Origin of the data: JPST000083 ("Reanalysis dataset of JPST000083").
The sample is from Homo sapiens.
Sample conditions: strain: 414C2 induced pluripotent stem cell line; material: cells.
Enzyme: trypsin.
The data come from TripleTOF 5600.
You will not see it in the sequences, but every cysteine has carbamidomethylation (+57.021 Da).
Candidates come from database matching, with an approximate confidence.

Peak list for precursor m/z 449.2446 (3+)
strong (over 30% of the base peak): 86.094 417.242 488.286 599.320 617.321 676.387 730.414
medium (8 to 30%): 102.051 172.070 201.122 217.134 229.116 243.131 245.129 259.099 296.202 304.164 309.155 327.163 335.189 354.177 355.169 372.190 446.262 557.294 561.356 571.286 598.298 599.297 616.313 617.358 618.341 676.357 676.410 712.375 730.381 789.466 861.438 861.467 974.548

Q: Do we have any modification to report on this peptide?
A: The answer is no.

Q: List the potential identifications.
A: GNSIIMLEALER (0.99)

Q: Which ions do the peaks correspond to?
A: immonium L/I at 86.094, b2 at 172.070, internal SI at 201.122, b3 at 259.099, y2 at 304.164, b4-H2O at 354.177, b4 at 372.190, y3 at 417.242, y4 at 488.286, b6-H2O at 598.298, b6-NH3 at 599.297, y5-H2O at 599.320, b6 at 616.313, y5 at 617.321, b7-NH3 at 712.375, y6 at 730.414, y7 at 861.438, y8 at 974.548

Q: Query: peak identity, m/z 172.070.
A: m/z 172.070 corresponds to b2, i.e. the first 2 residues (GN), charge 1+.

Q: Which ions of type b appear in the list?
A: b2, b3, b4 and b6.